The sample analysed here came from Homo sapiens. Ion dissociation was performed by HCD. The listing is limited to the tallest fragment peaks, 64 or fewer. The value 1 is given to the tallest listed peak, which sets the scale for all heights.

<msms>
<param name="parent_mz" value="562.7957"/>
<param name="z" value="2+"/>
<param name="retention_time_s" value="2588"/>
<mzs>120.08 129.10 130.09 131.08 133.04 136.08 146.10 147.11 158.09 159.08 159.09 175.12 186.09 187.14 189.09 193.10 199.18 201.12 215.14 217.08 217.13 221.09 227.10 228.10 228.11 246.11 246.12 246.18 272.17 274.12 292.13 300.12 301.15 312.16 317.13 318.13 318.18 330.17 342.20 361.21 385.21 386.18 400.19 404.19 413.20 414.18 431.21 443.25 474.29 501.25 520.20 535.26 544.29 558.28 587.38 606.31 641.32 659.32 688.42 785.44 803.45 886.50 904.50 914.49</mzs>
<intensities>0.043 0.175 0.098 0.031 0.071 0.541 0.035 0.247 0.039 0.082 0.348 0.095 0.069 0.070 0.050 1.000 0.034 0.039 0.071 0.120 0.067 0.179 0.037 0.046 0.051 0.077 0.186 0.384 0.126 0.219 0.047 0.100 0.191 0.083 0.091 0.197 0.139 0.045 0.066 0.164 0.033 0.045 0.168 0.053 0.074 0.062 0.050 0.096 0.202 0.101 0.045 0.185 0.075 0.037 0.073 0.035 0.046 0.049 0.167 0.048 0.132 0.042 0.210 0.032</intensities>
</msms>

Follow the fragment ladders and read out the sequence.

The precursor appears at m/z 562.7957 with charge 2+; its neutral mass is 1123.577 Da.

y ladder from the C-terminus, baseline water + proton = 19.018:
y1 147.11: +128.09 = K
y2 246.18: +99.07 = V
y3 361.21: +115.03 = D
y4 474.29: +113.08 = L/I
y5 587.38: +113.09 = L/I
y6 688.42: +101.04 = T
y7 803.45: +115.03 = D
y8 904.50: +101.05 = T
Final y -> MH+: 220.08 = perhaps G + Y (order unknown)

The steps fix [220.08 Da]TDTLLDVK, where a mass stands for residues that they leave open. I and L are not distinguished.

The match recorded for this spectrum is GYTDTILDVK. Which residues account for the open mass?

- GY: calculated 220.085, observed 220.08
The whole peptide comes to 1123.576 Da, against 1123.577 measured.

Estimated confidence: very high
Ions assigned:
| m/z | ion |
|---|---|
| 129.10 | y1-H2O |
| 130.09 | y1-NH3 |
| 136.08 | Imm-Y |
| 147.11 | y1 |
| 187.14 | int. TI-CO |
| 189.09 | int. TD-CO |
| 193.10 | a2 |
| 215.14 | int. TI |
| 217.08 | int. TD |
| 221.09 | b2 |
| 246.18 | y2 |
| 300.12 | int. TDT-H2O |
| 312.16 | int. DTI-H2O |
| 318.13 | int. TDT |
| 330.17 | int. DTI |
| 342.20 | int. ILD |
| 361.21 | y3 |
| 431.21 | int. TDTI |
| 443.25 | int. DTIL |
| 474.29 | y4 |
| 520.20 | b5-H2O |
| 587.38 | y5 |
| 688.42 | y6 |
| 785.44 | y7-H2O |
| 803.45 | y7 |
| 904.50 | y8 |